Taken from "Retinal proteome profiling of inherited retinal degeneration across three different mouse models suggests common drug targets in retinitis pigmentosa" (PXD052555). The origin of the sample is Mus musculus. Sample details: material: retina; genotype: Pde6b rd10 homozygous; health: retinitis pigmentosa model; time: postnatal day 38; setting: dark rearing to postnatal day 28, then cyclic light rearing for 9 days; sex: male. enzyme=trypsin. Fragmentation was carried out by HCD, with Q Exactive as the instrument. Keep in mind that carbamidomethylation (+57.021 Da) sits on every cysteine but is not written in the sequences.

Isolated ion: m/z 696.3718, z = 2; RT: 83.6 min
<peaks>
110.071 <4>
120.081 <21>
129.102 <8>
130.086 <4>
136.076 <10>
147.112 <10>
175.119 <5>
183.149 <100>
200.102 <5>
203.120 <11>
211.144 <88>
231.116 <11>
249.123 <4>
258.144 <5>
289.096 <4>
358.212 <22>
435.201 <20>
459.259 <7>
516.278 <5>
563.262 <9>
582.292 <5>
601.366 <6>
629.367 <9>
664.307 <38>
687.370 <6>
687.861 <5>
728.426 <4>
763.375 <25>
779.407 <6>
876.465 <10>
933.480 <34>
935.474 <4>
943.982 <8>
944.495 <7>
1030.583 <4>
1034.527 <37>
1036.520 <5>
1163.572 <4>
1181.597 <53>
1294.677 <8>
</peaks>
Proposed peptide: PLFTGLVTQCQK
Certainty: confident, 99%
Formula: C62H102N16O18S | Theoretical neutral mass: 1390.7279 Da | Error: +0.8 ppm | Backbone bonds with an ion: 10 of 11 | Taxon: Mus musculus | Measured neutral mass: 1390.729 Da | Order taken from the database: C10-Q11
Annotation:
120.081: immonium F
129.102: y1-H2O
130.086: y1-NH3
147.112: y1
183.149: a2
211.144: b2
249.123: internal FT
258.144: y2-NH3
289.096: internal QC
358.212: b3
435.201: y3
459.259: b4
516.278: b5
563.262: y4
582.292: y10-H2O++
601.366: a6
629.367: b6
664.307: y5
687.370: precursor-H2O++
687.861: precursor-NH3++
728.426: b7
763.375: y6
876.465: y7
933.480: y8
1034.527: y9
1181.597: y10
1294.677: y11